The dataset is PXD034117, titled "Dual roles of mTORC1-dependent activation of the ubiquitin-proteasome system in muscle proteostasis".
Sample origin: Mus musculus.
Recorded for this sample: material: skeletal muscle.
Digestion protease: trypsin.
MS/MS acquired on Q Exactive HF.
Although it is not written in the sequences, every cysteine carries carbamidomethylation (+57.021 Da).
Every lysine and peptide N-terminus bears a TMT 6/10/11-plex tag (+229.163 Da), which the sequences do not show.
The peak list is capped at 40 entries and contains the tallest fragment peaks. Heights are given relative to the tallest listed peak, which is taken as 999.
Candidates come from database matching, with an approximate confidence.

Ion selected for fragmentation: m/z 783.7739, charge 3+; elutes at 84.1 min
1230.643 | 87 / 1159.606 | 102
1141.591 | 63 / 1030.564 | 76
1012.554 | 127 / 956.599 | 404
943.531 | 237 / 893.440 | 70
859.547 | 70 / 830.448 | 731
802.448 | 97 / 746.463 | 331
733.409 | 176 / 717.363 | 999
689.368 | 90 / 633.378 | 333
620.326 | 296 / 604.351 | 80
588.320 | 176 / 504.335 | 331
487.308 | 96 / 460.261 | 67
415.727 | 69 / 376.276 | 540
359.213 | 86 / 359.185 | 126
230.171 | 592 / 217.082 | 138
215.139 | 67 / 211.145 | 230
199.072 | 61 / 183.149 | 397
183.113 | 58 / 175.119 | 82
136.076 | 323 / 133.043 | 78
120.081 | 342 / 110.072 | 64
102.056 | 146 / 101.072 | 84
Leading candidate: ETQELLSEAYPILEQK (prob. 0.99)
Mods: only the fixed ones | Formula: C100[13C]8H175N21[15N]2O34 | Calculated monoisotopic mass: 2348.2881 Da | Backbone bonds with an ion: 15 of 15 | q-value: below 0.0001 | Protein's organism: Mus musculus | Observed mass: 2348.300 Da | Order taken from the database: none
Assignments: 376.276 y1, 504.335 y2, 633.378 y3, 746.463 y4, 859.547 y5, 956.599 y6, 359.213 b1, 460.261 b2, 588.320 b3, 717.363 b4, 830.448 b5, 943.531 b6, 1030.564 b7, 1159.606 b8, 1230.643 b9, 487.308 y2-NH3, 1012.554 b7-H2O, 1141.591 b8-H2O, 689.368 a4, 802.448 a5, 183.149 internal PI-CO, 199.072 internal SE-H2O, 211.145 internal PI, 217.082 internal SE, 101.072 Imm-Q, 102.056 Imm-E, 136.076 Imm-Y, 230.171 cleaved tag